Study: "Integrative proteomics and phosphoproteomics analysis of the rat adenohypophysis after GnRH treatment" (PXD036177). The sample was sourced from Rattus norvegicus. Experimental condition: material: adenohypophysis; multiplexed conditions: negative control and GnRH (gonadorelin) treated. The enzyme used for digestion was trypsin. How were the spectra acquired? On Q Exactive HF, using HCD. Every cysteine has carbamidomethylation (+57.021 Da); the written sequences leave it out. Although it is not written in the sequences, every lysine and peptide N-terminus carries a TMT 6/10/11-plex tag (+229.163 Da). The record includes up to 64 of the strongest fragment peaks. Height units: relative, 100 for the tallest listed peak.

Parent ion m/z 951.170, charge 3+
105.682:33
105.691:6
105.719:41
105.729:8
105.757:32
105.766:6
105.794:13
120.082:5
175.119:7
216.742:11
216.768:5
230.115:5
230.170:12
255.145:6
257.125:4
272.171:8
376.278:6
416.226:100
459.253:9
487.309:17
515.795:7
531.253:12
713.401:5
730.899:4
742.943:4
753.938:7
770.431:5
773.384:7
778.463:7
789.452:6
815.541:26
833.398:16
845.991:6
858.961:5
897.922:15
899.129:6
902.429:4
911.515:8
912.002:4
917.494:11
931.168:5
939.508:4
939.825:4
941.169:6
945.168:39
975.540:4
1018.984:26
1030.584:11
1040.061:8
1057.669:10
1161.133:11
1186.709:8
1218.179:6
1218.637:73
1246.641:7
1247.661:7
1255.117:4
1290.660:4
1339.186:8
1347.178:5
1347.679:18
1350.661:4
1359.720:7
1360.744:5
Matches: unassigned
Precursor neutral mass: 2850.488 Da